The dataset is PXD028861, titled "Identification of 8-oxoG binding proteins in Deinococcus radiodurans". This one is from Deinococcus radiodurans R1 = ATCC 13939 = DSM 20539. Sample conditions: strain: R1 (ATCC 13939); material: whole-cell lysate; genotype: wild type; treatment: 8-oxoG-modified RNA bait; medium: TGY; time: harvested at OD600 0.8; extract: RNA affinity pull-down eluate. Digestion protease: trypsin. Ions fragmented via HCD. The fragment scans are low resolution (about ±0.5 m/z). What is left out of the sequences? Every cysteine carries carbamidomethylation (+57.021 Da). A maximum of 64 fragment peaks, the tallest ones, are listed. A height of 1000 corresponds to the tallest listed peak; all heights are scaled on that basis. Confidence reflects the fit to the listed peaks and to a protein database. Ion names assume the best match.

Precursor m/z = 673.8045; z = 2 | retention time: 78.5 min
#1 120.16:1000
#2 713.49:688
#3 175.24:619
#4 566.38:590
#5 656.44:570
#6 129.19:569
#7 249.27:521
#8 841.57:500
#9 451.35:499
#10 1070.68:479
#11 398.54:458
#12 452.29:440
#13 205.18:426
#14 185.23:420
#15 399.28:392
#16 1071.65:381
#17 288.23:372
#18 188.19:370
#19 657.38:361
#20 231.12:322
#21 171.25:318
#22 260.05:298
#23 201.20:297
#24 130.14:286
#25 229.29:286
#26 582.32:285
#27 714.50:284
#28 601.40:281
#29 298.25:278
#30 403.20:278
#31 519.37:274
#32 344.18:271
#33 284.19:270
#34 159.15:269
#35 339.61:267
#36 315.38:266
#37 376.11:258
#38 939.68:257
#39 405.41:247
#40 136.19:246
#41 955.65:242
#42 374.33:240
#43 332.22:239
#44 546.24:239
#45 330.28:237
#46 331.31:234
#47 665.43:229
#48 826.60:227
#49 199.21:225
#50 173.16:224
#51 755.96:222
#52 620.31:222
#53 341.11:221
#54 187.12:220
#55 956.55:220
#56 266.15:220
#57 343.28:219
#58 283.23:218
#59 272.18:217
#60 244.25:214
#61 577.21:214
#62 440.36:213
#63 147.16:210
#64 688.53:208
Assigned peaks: y1 (175.24), y2 (288.23), y3 (451.35), y4 (566.38), y5 (713.49), y6 (841.57), y7 (955.65), y8 (1070.68), b3-18 (374.33), a2 (249.27), imm. F (120.16), imm. Y (136.19), y5 isotope (714.50), y8 isotope (1071.65)
Sequence: EFDNQFDYLR
Chance of being right: 99%
Calculated monoisotopic mass: 1345.5939 Da
Explained intensity: 32%
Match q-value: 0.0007
Source protein: DNA topoisomerase (ATP-hydrolyzing) (DR_0906, Q9RVW5)
Protein positions: 189-198
Organism: Deinococcus radiodurans
Order not fixed by the main ion series: E1-F2